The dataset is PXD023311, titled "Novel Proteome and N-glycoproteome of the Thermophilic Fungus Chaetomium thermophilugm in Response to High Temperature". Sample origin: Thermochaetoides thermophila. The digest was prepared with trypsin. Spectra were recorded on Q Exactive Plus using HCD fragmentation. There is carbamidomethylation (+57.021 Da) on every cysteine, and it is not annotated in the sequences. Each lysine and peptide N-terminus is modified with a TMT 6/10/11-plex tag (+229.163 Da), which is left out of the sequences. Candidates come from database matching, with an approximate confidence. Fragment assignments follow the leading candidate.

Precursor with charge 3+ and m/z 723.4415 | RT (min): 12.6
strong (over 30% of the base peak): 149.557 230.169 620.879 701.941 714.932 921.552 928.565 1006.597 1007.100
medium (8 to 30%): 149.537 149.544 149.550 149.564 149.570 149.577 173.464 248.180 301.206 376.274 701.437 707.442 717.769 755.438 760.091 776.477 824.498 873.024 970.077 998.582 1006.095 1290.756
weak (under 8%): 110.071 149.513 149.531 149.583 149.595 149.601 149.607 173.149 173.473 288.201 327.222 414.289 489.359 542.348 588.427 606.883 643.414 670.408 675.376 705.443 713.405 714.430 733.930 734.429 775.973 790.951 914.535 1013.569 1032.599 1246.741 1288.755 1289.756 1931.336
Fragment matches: imm(H) (110.071), whole tag (230.169), b1 (327.222), y1 (376.274), y2 (489.359), y3 (588.427), b7++ (620.879), y7++ (643.414), y8++ (707.442), parent-NH3+++ (717.769), b9++ (733.930), b9++ M+1 (734.429), b5 (755.438), y9++ (775.973), b10++ (790.951), y10++ (824.498), y11++ (873.024), internal PPPHQK (914.535), y12++ (921.552), y6 (928.565)
Peptide call: PPPPHQKPENVLK
Assignment confidence: 99%
PTMs: only the fixed ones
Elemental formula: C92[13C]12H169N22[15N]3O24
Calculated monoisotopic mass: 2167.3086 Da
Precursor mass error: -2.7 ppm
Backbone bonds with an ion: 11 of 12
From protein: Eukaryotic translation initiation factor 3 subunit A (TIF32, G0SHB1)
Species: Chaetomium thermophilum
Measured neutral mass: 2167.303 Da
Residues whose order the peaks leave open: P8-E9